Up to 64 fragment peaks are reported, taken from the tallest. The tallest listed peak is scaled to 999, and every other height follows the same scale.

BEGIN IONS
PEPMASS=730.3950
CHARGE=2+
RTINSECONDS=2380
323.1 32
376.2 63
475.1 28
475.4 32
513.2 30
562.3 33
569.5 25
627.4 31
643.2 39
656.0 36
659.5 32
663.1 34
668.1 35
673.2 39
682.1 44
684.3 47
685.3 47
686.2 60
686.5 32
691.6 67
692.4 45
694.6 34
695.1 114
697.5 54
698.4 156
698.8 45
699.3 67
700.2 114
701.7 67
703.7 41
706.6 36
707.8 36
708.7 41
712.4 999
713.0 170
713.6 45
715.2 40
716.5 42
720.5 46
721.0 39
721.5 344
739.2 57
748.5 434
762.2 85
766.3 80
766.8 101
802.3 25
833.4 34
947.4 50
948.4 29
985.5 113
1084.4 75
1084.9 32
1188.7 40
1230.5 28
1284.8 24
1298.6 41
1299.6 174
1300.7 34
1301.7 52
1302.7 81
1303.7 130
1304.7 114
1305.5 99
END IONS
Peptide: (+304.21)-AVSAEANPGSPR (firm)
Calculated mass: 1458.7751 Da
Error: +0.2 ppm
Bond coverage: 7 of 11
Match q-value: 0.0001
From protein: Aminoglycoside phosphotransferase domain-containing protein (KY5_1412c, A0A291Q3U1)
Order not fixed by the main ion series: A4-E5, P8-S10, P11-R12
Matched peaks:
mz,ion
721.5,p-H2O++
698.4,y7
985.5,y10
762.2,b5
376.2,b1
947.4,b7
1188.7,b10
833.4,b6
562.3,b3
475.4,b2
627.4,y6
513.2,y5
948.4,b7 isotope

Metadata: Biological source: Streptomyces formicae. The sample: material: whole-cell biomass; medium: SFM agar; time: 5 days growth. Digested with trypsin. Setup: Orbitrap Eclipse, CID. Fragment m/z values are accurate only to about 0.5.